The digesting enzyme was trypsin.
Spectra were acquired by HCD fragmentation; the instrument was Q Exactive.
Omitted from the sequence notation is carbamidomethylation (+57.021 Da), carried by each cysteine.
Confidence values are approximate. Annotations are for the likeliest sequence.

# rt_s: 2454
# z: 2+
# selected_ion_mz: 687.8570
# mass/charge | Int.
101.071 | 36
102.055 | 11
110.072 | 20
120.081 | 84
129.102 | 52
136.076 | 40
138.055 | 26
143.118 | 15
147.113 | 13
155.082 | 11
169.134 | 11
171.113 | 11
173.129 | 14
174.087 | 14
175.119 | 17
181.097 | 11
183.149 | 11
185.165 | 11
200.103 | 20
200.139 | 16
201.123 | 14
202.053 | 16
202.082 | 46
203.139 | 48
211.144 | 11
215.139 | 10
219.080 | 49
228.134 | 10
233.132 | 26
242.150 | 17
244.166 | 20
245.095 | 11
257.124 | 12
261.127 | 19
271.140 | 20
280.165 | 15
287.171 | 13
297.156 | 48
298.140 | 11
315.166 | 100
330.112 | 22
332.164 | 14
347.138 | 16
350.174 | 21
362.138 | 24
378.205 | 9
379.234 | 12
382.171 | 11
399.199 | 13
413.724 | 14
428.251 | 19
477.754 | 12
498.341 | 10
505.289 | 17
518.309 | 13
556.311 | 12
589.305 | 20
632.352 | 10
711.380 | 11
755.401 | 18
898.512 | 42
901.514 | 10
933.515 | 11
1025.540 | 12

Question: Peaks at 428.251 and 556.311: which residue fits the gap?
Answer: For a gap of 128.060, the match is glutamine (Q), with residue mass 128.059.

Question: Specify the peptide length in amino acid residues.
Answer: Peptide length = 13 residues.

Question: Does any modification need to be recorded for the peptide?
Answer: Yes - oxidation on M11.

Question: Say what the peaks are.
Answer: y2 = 203.14 | y3 = 350.17 | b2 = 202.08 | b3 = 315.17 | b4 = 428.25 | b5 = 556.31 | b7 = 755.40 | b10 = 1025.54 | y3-H2O = 332.16 | b3-H2O = 297.16 | b3-NH3 = 298.14 | a2 = 174.09 | a3 = 287.17 | int QAA = 271.14 | int QAM[Oxidation] = 347.14 | int QQAA = 399.20 | Imm-Q = 101.07

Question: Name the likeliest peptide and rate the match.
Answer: NSILQQAAQAM[Oxidation]LA (confidence 0.99)

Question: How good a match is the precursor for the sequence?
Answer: Using the theoretical m/z of 687.8559, one obtains an error of +1.6 ppm.